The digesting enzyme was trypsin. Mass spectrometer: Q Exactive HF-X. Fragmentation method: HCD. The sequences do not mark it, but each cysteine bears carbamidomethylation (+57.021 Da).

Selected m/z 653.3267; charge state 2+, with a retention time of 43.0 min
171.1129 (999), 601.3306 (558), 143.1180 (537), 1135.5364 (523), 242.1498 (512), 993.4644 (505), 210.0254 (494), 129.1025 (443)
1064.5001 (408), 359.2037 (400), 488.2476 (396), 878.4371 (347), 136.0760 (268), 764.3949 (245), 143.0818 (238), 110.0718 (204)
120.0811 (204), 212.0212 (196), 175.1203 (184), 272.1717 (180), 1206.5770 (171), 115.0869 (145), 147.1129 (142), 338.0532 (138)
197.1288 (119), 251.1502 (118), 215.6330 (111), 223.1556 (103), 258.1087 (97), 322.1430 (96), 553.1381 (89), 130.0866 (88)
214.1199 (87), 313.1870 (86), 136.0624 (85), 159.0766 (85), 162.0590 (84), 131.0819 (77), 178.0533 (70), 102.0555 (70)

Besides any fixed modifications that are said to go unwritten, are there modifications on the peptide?
Modifications to report: none.

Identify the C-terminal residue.
Arginine, symbol R.

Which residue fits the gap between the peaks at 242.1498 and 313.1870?
The gap comes to 71.0372. The residue that fits is alanine (A), residue mass 71.0371.

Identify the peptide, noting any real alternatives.
1. VAAADNYLESPR	99%

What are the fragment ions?
175.1203 -> y1; 272.1717 -> y2; 359.2037 -> y3; 488.2476 -> y4; 601.3306 -> y5; 764.3949 -> y6; 878.4371 -> y7; 993.4644 -> y8; 1064.5001 -> y9; 1135.5364 -> y10; 1206.5770 -> y11; 171.1129 -> b2; 242.1498 -> b3; 313.1870 -> b4; 143.1180 -> a2; 115.0869 -> int(AA-CO); 143.0818 -> int(AA); 214.1199 -> int(AAA); 258.1087 -> int(AAD); 102.0555 -> imm E; 136.0760 -> imm Y

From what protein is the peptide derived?
Protein kinase domain-containing protein (Esi_0202_0009, D8LI45), residues 334 to 345.

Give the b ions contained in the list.
b2, b3 and b4.

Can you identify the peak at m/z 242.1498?
m/z 242.1498 is assigned as b3, that is, the first 3 residues (VAA), charge 1+.